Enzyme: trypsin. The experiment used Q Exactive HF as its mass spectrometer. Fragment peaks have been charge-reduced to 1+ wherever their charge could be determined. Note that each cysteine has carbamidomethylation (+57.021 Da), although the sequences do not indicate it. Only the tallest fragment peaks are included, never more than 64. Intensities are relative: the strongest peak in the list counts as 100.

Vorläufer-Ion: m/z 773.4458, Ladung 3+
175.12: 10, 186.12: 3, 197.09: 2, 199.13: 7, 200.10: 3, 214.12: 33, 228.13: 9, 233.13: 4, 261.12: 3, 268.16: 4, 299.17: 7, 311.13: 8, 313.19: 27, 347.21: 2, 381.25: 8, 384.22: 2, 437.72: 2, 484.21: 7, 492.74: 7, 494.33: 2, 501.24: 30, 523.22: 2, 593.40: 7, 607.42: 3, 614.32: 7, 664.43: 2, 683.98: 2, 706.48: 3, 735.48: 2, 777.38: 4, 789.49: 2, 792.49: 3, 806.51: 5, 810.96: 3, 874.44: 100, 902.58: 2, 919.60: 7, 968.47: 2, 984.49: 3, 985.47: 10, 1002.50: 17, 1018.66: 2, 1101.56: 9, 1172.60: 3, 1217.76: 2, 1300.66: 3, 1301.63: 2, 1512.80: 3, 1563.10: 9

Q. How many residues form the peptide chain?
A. Peptide length = 21 residues.

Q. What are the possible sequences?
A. VNVLGPLLLVQAVQPYLPNDR
P(correct): 0.99

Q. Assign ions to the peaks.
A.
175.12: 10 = y1, 186.12: 3 = a2, 197.09: 2 = b2-NH3, 199.13: 7 = unassigned, 200.10: 3 = internal QA, 214.12: 33 = b2, 228.13: 9 = internal VQ, 233.13: 4 = internal PY-CO, 261.12: 3 = internal PY, 268.16: 4 = internal LGP, 299.17: 7 = internal VQA, 311.13: 8 = unassigned, 313.19: 27 = b3, 347.21: 2 = unassigned, 381.25: 8 = internal LGPL, 384.22: 2 = internal NVLG, 437.72: 2 = y7²⁺, 484.21: 7 = y4-NH3, 492.74: 7 = y8-H2O²⁺, 494.33: 2 = unassigned, 501.24: 30 = y4, 523.22: 2 = unassigned, 593.40: 7 = unassigned, 607.42: 3 = unassigned, 614.32: 7 = y5, 664.43: 2 = internal PLLLVQ, 683.98: 2 = unassigned, 706.48: 3 = unassigned, 735.48: 2 = unassigned, 777.38: 4 = y6, 789.49: 2 = b8-NH3, 792.49: 3 = unassigned, 806.51: 5 = b8, 810.96: 3 = unassigned, 874.44: 100 = y7, 902.58: 2 = b9-NH3, 919.60: 7 = b9, 968.47: 2 = unassigned, 984.49: 3 = y8-H2O, 985.47: 10 = y8-NH3, 1002.50: 17 = y8, 1018.66: 2 = b10, 1101.56: 9 = y9, 1172.60: 3 = y10, 1217.76: 2 = b12, 1300.66: 3 = y11, 1301.63: 2 = unassigned, 1512.80: 3 = y13, 1563.10: 9 = unassigned

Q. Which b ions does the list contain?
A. b2, b3, b8, b9, b10 and b12.

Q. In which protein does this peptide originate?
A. Ketoreductase domain-containing protein (BJF96_g2648, A0A366PSU0), residues 125 to 145.